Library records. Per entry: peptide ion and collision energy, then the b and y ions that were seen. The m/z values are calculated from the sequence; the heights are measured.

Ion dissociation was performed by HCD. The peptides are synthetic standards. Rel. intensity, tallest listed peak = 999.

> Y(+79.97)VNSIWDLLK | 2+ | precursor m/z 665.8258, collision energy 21
147.113	220	y1
260.197	150	y2
343.105	340	b2
457.148	130	b3
488.308	130	y4
544.180	210	b4
674.387	999	y5
787.471	230	y6
874.503	380	y7
988.546	719	y8
1071.455	60	b8
1184.539	70	b9

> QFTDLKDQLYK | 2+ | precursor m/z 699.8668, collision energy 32
147.113	849	y1
276.134	260	b2
310.176	999	y2
377.182	100	b3
397.724	30	y6²⁺
423.260	170	y3
424.711	20	b7²⁺
454.266	290	y7²⁺
492.209	60	b4
511.779	80	y8²⁺
551.319	290	y4
562.303	320	y9²⁺
605.293	60	b5
626.814	60	b10²⁺
635.838	190	y10²⁺
666.346	529	y5
794.441	589	y6
848.415	140	b7
907.525	470	y7
976.473	40	b8
1022.552	380	y8
1089.557	50	b9
1123.599	789	y9
1252.621	40	b10
1270.668	100	y10

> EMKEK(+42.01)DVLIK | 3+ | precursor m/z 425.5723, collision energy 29
147.113	999	y1
187.144	50	y3²⁺
236.678	20	y4²⁺
260.197	709	y2
373.281	739	y3
379.245	50	y6²⁺
472.349	430	y4
507.813	360	y8²⁺
573.334	150	y9²⁺
587.376	400	y5
757.482	50	y6
803.360	10	b6
886.524	80	y7
902.429	10	b7

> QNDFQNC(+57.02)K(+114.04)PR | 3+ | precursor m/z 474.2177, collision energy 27
136.589	20	y2²⁺
175.119	70	y1
243.109	40	b2
257.658	40	y3²⁺
272.172	999	y2
337.674	120	y4²⁺
358.136	50	b3
394.695	110	y5²⁺
458.725	80	y6²⁺
505.204	100	b4
514.310	280	y3
532.259	90	y7²⁺
589.772	60	y8²⁺
633.263	60	b5
646.794	30	y9²⁺
674.340	260	y4
747.306	20	b6
788.383	270	y5
907.336	30	b7
916.442	40	y6

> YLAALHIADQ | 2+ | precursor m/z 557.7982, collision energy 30
147.076	639	y1
262.103	120	y2
277.155	549	b2
348.192	110	b3
419.229	30	b4
446.225	50	y4
532.313	30	b5
583.283	170	y5
669.372	80	b6
696.367	110	y6
767.405	190	y7
782.456	60	b7
838.442	999	y8
853.493	70	b8
951.526	150	y9
968.520	80	b9

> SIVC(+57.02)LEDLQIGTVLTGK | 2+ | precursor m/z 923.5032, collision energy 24
147.113	40	y1
201.123	350	b2
204.134	310	y2
300.192	220	b3
305.182	420	y3
418.266	519	y4
460.222	240	b4
517.334	160	y5
573.307	180	b5
618.382	160	y6
675.404	999	y7
693.896	20	y13²⁺
702.349	130	b6
773.911	430	y14²⁺
788.488	599	y8
817.376	200	b7
823.445	460	y15²⁺
916.546	599	y9
930.460	210	b8
1029.630	300	y10
1058.519	230	b9
1144.657	589	y11
1171.603	290	b10
1228.624	70	b11
1273.700	829	y12
1329.672	50	b12
1386.784	410	y13
1428.740	50	b13
1541.824	40	b14
1546.815	360	y14
1642.872	30	b15
1645.883	70	y15

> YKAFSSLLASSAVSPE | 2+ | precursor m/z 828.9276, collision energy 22
245.113	999	y2
292.166	20	b2
332.145	450	y3
431.214	20	y4
510.271	10	b4
589.283	20	y6
663.359	10	b13²⁺
676.315	40	y7
684.335	10	b6
706.875	50	b14²⁺
747.352	40	y8
755.401	20	b15²⁺
797.419	30	b7
860.436	20	y9
910.503	70	b8
981.540	60	b9
1068.572	30	b10
1155.604	10	b11
1226.642	40	b12
1325.710	170	b13
1412.742	280	b14

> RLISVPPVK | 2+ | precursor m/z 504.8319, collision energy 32
147.113	220	y1
285.192	20	b5²⁺
333.719	310	b6²⁺
343.234	90	y3
382.245	60	b7²⁺
440.287	330	y4
470.309	70	b4
539.355	30	y5
569.377	999	b5
666.430	30	b6
862.551	190	b8

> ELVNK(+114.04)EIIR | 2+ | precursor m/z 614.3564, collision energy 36
175.119	300	y1
243.134	300	b2
288.203	150	y2
386.737	70	y5²⁺
401.287	200	y3
443.759	80	y6²⁺
493.293	30	y7²⁺
530.330	410	y4
698.383	20	b5
772.468	370	y5
886.510	999	y6
985.579	539	y7

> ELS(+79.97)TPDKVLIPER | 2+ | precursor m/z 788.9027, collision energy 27
175.119	190	y1
401.214	999	y3
514.298	200	y4
533.816	250	y9²⁺
584.340	270	y10²⁺
627.382	290	y5
667.839	70	y11²⁺
726.451	170	y6
854.546	110	y7
1066.625	460	y9
1167.673	120	y10
1176.591	60	b10

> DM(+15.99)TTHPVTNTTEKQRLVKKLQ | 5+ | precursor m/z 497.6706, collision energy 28
147.076	534	y1
260.160	69	y2
263.070	172	b2
301.616	34	b5²⁺
506.835	52	y8²⁺
529.318	69	y13³⁺
563.000	258	y14³⁺
570.882	103	y9²⁺
596.023	103	y15³⁺
602.224	52	b5
628.374	999	y16³⁺
635.404	207	y10²⁺
674.060	121	y17³⁺
685.928	121	y11²⁺
793.473	34	y13²⁺
843.997	103	y14²⁺
893.531	34	y15²⁺

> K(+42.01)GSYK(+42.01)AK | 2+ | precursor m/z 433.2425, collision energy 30
147.113	20	y1
228.134	370	b2
315.166	220	b3
388.255	360	y3
478.230	30	b4
551.319	250	y4
638.351	460	y5
695.372	999	y6

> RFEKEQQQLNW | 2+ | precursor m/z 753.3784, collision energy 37
205.097	240	y1
304.177	290	b2
319.140	280	y2
409.711	110	b6²⁺
433.219	999	b3
473.741	460	b7²⁺
537.770	220	b8²⁺
561.314	370	b4
594.312	120	b9²⁺
651.333	110	b10²⁺
690.357	480	b5
818.416	460	b6
946.474	470	b7
1074.533	460	b8
1187.617	150	b9